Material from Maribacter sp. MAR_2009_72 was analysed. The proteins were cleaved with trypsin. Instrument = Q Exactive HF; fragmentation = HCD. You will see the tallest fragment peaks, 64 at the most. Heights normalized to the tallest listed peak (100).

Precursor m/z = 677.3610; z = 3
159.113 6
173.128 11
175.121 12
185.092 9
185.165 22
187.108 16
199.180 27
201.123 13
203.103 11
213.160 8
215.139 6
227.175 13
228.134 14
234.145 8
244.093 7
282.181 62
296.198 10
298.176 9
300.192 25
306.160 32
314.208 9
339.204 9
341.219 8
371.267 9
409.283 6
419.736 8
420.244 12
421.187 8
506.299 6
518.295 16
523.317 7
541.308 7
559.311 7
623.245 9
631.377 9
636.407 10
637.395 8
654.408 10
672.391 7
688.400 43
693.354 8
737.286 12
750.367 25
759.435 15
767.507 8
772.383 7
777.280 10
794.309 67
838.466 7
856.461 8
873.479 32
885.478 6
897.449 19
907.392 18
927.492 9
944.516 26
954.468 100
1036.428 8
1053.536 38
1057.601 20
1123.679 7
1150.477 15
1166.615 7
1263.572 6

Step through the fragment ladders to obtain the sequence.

Neutral mass 2029.061 Da (precursor m/z 677.3610, 3+).

Starting from water plus a proton (19.018), the y series reads from the C-terminus:
y1 175.121: +156.103 = R
y2 306.160: +131.039 = M
y3 421.187: +115.027 = D
y5 623.245: +202.058 = a gap consistent with A + M, or C + V, or D + S
y6 737.286: +114.041 = N
y7 794.309: +57.023 = G
y8 907.392: +113.083 = L/I
y9 1036.428: +129.036 = E
y10 1150.477: +114.049 = N
y11 1263.572: +113.095 = L/I
End of the y ladder to MH+: 766.50 = an unassigned stretch

From the N-terminus, the b series, with one proton (1.007) as its origin:
b2 227.175: +226.168 = maybe L/I + L/I
b3 314.208: +87.033 = S
b ion 654.408: +340.200 = an unassigned stretch
b ion 767.507: +113.099 = L/I
b ion 1123.679: +356.172 = an unassigned stretch

Combined: [226.168]S[340.200]LLNELGN[202.058]DMR. These steps give only the mass of each gap. Each L may be isoleucine.

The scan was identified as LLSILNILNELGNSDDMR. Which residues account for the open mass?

226.168 Da is LL, whose residues add up to 226.168.
340.200 Da is ILN, whose residues add up to 340.211.
202.058 Da is SD, whose residues add up to 202.059.
The peptide's calculated mass is 2029.051 Da.

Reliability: confident, 99%
Peak labels:
175.121	y1
199.180	a2
227.175	b2
296.198	b3-H2O
306.160	y2
314.208	b3
341.219	ILN internal
409.283	b4-H2O
421.187	y3
623.245	y5
636.407	b6-H2O
637.395	b6-NH3
654.408	b6
737.286	y6
767.507	b7
777.280	y7-NH3
794.309	y7
907.392	y8
1036.428	y9
1123.679	b10
1150.477	y10
1263.572	y11
Probable co-eluting peptide: VSLVGFGSWSVSK, 2+, precursor 676.86. Ions: b2 187.108, y2 234.145, b3 300.192, y4 420.244, y6 693.354, y8 897.449, y9 954.468, y10 1053.536, y11 1166.615